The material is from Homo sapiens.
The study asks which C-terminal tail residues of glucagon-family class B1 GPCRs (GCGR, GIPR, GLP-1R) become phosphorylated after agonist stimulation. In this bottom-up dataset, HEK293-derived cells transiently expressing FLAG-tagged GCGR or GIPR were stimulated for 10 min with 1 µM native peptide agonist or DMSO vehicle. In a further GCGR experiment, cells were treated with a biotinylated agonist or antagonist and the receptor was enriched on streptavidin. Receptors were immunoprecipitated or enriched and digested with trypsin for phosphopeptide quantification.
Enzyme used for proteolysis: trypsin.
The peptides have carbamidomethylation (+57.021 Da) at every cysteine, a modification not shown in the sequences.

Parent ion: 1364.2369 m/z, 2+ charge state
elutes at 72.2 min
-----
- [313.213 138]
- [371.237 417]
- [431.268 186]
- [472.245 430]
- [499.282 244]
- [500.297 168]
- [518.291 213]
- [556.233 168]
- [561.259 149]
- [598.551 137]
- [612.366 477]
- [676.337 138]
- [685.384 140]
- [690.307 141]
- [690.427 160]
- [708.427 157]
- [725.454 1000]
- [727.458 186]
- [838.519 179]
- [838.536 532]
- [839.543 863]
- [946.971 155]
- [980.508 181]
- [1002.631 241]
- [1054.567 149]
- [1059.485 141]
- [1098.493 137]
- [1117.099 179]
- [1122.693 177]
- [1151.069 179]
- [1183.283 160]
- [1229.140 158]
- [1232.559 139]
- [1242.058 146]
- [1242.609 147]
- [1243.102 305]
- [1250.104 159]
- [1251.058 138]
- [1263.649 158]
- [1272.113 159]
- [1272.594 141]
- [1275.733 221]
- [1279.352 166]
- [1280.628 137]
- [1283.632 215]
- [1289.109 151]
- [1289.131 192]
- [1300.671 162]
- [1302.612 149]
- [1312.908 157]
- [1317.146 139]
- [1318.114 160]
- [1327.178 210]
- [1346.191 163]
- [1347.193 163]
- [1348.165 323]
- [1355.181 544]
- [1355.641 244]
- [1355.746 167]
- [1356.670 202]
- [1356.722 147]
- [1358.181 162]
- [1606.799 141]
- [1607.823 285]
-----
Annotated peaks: {"371.237": "y3", "499.282": "b5", "612.366": "b6", "685.384": "y5", "708.427": "b7-NH3", "725.454": "b7", "838.536": "b8", "1263.649": "y21-NH3²⁺", "1355.746": "prec-NH3²⁺", "1606.799": "y13"}
Top candidate: ALSNILLLPWPNLPENEQQWPVR
How sure: 90%
Alternative assignments: none
Modified residues: none; Monoisotopic mass: 2726.4544 Da; Error: +1.8 ppm; Intensity explained: 24%; From protein: Exportin-6 (XPO6, Q96QU8); Location: 725-747; Species: Homo sapiens; Neutral mass: 2726.459 Da; Order not shown by the fragments: A1-I5, P9-W10, P11-Q18, Q19-W20, P21-R23